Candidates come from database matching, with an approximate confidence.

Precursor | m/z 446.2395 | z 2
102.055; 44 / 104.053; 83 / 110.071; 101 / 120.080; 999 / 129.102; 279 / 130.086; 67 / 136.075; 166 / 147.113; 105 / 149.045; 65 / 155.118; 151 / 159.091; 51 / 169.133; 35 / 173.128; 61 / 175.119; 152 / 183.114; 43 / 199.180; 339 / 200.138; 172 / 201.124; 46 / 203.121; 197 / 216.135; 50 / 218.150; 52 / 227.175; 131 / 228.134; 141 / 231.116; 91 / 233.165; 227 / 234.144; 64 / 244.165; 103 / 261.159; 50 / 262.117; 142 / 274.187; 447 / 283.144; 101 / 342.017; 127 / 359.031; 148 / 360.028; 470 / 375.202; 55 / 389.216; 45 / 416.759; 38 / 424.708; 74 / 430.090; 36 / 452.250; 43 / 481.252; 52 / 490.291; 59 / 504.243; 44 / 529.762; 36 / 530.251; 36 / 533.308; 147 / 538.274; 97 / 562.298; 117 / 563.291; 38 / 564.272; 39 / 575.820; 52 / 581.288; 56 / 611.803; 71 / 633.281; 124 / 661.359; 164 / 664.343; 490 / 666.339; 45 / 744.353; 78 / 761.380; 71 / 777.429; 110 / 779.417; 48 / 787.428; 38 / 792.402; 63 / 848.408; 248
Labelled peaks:
147.113: y1 +K
218.150: y2 +A
562.298: y5 +ASW
661.359: y6 +V
792.402: y7 +M
231.116: b2 +VM
129.102: y1-H2O
130.086: y1-NH3
200.138: y2-H2O
201.124: y2-NH3
203.121: a2
104.053: immonium M
159.091: immonium W
Peptide candidates:
- VMVASWAK (90%)
Chemical formula: C41H66N10O10S; Matched intensity: 18%; Bonds covered: 5 of 7; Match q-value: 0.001; Protein match: Ribosyldihydronicotinamide dehydrogenase [quinone] (Nqo2, G3IEG3); Location: 203-210; Measured neutral mass: 890.464 Da; Stretches of unproven order: A4-W6
Probable co-eluting peptide: LFNLSKEDDVR (3+), giving y1 175.119, b2 261.159, y2 274.187, b3 375.202, y3 389.216, y4 504.243, y5 633.281, y6 761.380, y7 848.408

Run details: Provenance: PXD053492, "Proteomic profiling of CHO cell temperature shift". The biological material was derived from Cricetulus griseus. Recorded for this sample: strain: CHO-K1 (monoclonal antibody producing); material: cells; medium: SFM-II; treatment: 37 °C (no shift). The proteins underwent trypsin digestion. Fragmentation: HCD; instrument: Orbitrap Eclipse.